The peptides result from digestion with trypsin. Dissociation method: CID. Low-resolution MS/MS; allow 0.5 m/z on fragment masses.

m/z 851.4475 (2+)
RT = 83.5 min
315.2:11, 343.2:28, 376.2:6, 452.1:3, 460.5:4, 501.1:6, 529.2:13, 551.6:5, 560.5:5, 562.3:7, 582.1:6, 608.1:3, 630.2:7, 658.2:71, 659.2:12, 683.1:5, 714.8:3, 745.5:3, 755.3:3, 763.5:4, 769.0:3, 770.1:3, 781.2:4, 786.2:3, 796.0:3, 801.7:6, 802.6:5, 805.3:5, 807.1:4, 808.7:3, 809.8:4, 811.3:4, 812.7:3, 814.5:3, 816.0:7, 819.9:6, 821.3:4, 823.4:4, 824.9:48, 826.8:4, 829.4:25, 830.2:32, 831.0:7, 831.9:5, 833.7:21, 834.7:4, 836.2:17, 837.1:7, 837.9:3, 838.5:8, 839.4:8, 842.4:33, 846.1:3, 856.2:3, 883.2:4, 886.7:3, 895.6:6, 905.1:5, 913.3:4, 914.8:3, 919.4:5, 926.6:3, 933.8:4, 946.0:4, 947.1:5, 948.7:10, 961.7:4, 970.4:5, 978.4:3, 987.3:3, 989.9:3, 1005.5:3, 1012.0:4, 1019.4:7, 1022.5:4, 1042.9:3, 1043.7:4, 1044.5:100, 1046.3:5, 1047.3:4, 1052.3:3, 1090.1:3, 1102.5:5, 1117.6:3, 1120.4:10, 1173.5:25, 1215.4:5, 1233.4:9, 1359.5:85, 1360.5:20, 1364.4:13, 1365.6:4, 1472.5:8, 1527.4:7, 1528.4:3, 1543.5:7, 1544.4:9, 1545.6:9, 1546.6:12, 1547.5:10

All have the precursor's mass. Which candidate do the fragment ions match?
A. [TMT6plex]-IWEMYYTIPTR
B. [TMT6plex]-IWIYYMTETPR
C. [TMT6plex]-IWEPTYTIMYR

C ([TMT6plex]-IWEPTYTIMYR).

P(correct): 0.99
Fragment ions: 315.2 = a1, 343.2 = b1, 452.1 = y3-NH3, 529.2 = b2, 582.1 = y4, 630.2 = a3, 658.2 = b3, 659.2 = b3 isotope, 755.3 = b4, 829.4 = y6-NH3, 842.4 = precursor-H2O++, 846.1 = y6, 856.2 = b5, 1019.4 = b6, 1044.5 = y8, 1102.5 = b7-H2O, 1120.4 = b7, 1173.5 = y9, 1233.4 = b8, 1359.5 = y10, 1360.5 = y10 isotope, 1364.4 = b9, 1365.6 = b9 isotope